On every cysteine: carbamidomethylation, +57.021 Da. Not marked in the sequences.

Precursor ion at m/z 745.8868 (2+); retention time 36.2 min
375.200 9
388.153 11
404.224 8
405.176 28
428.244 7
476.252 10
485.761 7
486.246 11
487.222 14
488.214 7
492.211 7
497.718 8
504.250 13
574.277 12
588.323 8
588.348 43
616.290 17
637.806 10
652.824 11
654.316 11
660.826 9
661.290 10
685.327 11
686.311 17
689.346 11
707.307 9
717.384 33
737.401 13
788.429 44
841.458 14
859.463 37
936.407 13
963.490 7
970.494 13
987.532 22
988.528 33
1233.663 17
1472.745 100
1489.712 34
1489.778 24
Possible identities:
1. QEFVQAAEALGATR 0.99
Modifications: none; Chemical formula: C64H103N19O22; Monoisotopic mass: 1489.7525 Da; Error: +4.4 ppm; Matched intensity: 47%; Protein: Oligopeptide transport system permease protein OppC (BruAb2_0687, Q577U0); Position in protein: 268-281; Order taken from the database: Q1-E2, A9-L10, G11-R14
Ions assigned: 788.429 y8, 588.348 y6, 859.463 y9, 717.384 y7, 405.176 b3, 987.532 y10, 1233.663 y12, 686.311 b6-NH3, 487.222 b4-NH3, 841.458 y9-H2O, 504.250 b4, 970.494 y10-NH3, 685.327 b6-H2O, 388.153 b3-NH3, 476.252 a4, 375.200 FVQ internal, 404.224 y4

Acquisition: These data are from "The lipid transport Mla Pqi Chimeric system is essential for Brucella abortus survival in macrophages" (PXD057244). Sample species: Brucella abortus. Conditions of this sample: material: cell lysate; extract: Strep-tag affinity pull-down of MpcA (MagStrep XT beads). Peptides were produced with trypsin as the protease. MS used: timsTOF Pro.